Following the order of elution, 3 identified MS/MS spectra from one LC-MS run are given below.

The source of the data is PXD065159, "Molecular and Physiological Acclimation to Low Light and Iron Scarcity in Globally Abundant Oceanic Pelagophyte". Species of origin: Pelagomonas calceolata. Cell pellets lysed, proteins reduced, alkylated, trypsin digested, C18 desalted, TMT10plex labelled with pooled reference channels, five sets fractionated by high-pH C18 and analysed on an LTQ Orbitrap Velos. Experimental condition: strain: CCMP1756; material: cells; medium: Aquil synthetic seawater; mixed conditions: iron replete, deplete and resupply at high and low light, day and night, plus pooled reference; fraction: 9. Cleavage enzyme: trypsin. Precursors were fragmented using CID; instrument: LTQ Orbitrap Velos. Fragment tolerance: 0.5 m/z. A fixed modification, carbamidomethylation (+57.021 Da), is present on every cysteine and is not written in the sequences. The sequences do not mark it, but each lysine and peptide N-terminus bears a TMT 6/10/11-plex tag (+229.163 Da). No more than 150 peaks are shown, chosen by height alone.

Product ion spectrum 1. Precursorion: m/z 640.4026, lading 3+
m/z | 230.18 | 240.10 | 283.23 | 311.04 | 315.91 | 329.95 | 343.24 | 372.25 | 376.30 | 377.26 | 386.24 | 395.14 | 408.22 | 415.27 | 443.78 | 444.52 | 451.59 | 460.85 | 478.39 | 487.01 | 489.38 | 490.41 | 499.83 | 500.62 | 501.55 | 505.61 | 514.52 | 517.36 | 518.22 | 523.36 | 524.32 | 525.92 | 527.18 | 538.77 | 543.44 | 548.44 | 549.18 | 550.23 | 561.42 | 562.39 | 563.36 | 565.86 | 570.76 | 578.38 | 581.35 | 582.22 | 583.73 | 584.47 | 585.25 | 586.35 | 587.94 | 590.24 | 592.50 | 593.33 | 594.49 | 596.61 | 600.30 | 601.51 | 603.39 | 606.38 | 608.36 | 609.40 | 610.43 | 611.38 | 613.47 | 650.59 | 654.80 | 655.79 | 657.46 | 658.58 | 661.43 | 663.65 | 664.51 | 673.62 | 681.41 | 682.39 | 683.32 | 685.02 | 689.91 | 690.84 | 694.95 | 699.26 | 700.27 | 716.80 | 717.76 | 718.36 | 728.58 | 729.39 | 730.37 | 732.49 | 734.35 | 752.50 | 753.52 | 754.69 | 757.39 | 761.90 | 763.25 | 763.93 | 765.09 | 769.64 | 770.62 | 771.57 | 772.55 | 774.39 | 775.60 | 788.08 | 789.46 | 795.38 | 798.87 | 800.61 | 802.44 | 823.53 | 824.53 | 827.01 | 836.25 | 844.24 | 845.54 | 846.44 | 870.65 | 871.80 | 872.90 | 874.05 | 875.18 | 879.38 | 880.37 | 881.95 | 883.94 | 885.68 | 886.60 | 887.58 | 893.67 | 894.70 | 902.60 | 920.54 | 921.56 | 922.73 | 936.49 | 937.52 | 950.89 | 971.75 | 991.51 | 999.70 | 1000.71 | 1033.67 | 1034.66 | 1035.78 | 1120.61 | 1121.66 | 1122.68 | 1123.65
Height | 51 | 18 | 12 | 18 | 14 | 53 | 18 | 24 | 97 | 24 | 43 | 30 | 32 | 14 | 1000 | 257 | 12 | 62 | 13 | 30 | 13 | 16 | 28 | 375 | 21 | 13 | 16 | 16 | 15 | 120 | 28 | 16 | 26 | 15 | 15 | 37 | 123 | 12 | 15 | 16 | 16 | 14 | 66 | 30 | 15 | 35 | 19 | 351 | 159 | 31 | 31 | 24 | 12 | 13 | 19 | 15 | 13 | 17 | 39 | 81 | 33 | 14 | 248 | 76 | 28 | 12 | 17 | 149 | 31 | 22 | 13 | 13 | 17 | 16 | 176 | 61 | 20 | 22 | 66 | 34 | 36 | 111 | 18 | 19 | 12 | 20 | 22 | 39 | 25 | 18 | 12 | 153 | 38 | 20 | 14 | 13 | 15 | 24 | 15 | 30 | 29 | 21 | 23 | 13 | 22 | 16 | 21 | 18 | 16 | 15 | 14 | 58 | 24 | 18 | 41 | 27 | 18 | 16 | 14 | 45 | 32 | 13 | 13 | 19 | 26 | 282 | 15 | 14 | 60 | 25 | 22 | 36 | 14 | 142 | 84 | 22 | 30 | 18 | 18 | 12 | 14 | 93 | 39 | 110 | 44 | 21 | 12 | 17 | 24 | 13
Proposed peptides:
1) KALDLPAAASFK (confidence 0.99)
Share of listed intensity explained: 53%
Matched peaks: 443.78 b4^2, 500.62 b5^2, 584.47 b7^2, 610.43 y3, 681.41 y4, 752.50 y5, 655.79 b9^2, 920.54 y7, 549.18 b6^2, 523.36 y2, 699.26 b10^2, 1033.67 y8, 376.30 y1, 999.70 b5, 921.56 y7+i, 611.38 y3+i, 460.85 y7^2, 682.39 y4+i, 886.60 b4, 823.53 y6, 1034.66 y8+i, 1000.71 b5+i, 524.32 y2+i, 887.58 b4+i, 824.53 y6+i, 377.26 y1+i, 772.55 b11^2

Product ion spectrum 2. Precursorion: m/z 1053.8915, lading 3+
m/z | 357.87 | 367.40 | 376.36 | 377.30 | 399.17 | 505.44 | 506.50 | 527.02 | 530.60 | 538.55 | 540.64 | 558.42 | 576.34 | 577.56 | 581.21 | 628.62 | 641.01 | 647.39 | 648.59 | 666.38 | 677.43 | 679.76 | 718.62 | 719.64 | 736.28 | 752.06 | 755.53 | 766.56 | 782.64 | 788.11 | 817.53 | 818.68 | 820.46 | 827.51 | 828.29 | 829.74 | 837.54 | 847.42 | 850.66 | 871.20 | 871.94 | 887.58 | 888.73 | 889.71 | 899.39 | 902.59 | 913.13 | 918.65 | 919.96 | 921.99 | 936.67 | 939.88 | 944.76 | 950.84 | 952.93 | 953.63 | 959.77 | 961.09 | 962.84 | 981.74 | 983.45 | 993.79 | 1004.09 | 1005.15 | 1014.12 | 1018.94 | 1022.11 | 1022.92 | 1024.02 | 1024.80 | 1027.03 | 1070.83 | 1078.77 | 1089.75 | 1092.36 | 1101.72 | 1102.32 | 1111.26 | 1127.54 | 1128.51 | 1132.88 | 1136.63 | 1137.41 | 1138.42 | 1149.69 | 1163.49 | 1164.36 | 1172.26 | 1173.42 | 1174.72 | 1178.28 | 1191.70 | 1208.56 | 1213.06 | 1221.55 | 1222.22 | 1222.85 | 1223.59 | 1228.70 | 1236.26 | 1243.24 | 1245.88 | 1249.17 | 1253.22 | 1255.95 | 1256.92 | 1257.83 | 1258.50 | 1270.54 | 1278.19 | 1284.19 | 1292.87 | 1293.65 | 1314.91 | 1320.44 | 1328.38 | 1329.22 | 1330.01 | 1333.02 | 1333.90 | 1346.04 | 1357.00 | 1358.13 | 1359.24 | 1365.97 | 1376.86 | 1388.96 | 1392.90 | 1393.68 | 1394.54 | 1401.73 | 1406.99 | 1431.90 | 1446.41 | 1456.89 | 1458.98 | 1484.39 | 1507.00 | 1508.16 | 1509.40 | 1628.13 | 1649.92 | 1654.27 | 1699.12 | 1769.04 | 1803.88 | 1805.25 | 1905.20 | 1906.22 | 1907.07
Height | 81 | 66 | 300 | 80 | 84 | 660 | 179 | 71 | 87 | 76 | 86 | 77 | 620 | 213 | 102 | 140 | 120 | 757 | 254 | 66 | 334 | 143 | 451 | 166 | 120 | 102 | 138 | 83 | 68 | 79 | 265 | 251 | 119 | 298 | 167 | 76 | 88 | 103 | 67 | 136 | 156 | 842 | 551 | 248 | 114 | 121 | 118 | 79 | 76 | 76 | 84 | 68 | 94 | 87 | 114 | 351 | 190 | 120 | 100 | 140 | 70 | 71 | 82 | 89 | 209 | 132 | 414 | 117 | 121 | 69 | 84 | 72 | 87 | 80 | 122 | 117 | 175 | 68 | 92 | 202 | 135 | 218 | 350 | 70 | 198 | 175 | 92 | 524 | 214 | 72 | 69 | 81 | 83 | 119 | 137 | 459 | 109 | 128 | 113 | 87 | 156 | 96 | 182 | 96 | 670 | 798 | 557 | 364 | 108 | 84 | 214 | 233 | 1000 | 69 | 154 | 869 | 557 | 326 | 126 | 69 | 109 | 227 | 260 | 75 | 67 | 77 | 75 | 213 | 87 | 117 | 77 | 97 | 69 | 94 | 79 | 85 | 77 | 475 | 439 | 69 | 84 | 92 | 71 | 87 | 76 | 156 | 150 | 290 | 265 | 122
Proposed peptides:
1) FAQTPLPSSSSSSPAETPGAAAAVAAAEK (confidence 0.99)
Share of listed intensity explained: 39%
Matched peaks: 1328.38 b27^2, 887.58 b6, 647.39 y4, 1255.95 y12, 505.44 y2, 576.34 y3 or b3, 1172.26 b23^2, 1507.00 b13, 718.62 y5, 1508.16 b13+i, 1137.41 y23^2, 677.43 b4, 376.36 y1, 827.51 y16^2, 1905.20 b17, 817.53 y6, 1906.22 b17+i, 648.59 y4+i, 1292.87 y26^2 or b26^2, 1357.00 y13 or y27^2, 1136.63 b22^2, 959.77 y8, 506.50 y2+i, 719.64 y5+i, 1803.88 b16, 628.62 y12^2, 871.20 y17^2, 1092.36 b21-18^2, 902.59 b16^2, 1101.72 y10, 1228.70 b10-17, 1245.88 b10, 1401.73 b12-18, 1314.91 b11-18

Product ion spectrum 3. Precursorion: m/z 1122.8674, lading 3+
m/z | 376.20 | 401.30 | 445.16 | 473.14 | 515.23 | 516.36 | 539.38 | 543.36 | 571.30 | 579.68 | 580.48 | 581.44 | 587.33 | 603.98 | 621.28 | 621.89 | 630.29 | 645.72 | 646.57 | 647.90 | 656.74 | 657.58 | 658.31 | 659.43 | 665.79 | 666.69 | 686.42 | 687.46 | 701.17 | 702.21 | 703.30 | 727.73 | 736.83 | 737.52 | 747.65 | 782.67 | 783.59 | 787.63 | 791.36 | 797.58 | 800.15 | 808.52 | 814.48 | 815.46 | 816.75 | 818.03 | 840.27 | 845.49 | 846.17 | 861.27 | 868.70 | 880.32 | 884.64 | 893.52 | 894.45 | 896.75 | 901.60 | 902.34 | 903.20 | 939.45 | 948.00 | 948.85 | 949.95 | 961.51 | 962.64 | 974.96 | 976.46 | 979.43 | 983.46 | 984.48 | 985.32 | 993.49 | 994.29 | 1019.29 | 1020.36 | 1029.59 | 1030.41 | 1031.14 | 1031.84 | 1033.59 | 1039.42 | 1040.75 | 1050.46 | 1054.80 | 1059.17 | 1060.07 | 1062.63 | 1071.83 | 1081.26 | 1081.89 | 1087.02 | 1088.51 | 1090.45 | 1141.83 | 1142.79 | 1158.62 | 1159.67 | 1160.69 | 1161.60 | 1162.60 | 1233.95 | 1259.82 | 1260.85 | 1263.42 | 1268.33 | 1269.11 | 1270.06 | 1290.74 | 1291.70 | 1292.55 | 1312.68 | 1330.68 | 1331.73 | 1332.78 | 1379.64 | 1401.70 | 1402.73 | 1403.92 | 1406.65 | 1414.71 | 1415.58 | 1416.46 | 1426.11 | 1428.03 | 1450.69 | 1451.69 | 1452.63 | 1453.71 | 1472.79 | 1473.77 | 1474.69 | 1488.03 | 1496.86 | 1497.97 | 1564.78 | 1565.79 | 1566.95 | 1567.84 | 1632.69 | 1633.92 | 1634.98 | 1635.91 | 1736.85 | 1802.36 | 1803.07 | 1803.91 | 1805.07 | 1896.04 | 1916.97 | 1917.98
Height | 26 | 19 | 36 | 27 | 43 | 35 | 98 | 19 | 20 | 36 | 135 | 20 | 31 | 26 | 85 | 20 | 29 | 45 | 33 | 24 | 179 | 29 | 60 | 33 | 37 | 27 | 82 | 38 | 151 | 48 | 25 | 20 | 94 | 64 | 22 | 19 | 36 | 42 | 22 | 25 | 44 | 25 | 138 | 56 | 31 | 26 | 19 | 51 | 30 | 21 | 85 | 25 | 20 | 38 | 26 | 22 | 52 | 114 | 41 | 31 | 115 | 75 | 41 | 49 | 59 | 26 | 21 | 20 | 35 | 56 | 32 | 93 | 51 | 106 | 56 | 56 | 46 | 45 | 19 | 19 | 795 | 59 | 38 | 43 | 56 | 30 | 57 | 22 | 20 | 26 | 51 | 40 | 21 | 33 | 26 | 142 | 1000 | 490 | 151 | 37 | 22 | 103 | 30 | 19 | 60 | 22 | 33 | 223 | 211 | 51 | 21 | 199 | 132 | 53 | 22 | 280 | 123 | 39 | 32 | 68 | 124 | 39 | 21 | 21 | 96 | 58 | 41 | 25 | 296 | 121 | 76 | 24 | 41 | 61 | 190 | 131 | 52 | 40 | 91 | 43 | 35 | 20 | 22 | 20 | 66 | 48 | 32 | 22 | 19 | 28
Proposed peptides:
1) VDVDENQETAAACGINCMPTFQFYK (confidence 0.99)
Share of listed intensity explained: 58%
Matched peaks: 1159.67 y7, 1039.42 b17^2, 1160.69 y7+i, 1472.79 b12, 1401.70 b11, 1290.74 y8, 1291.70 y8+i, 1330.68 b10, 1564.78 y10, 1158.62 b8, 814.48 y4, 580.48 y7^2, 1331.73 b10+i, 1565.79 y10+i, 1402.73 b11+i, 1473.77 b12+i, 948.00 y13^2, 902.34 b15^2, 1019.29 y15^2, 539.38 y2, 1450.69 y9, 736.83 b12^2, 1632.69 b13, 686.42 y3, 1414.71 b23^2, 658.31 b4, 1451.69 y9+i, 1062.63 y6, 815.46 y4+i, 1029.59 b7, 901.60 b6, 961.51 y5, 1030.41 b7+i, 687.46 y3+i, 983.46 y14^2, 659.43 b4+i, 1917.98 b16+i, 1312.68 b10-18, 1916.97 b16, 543.36 b3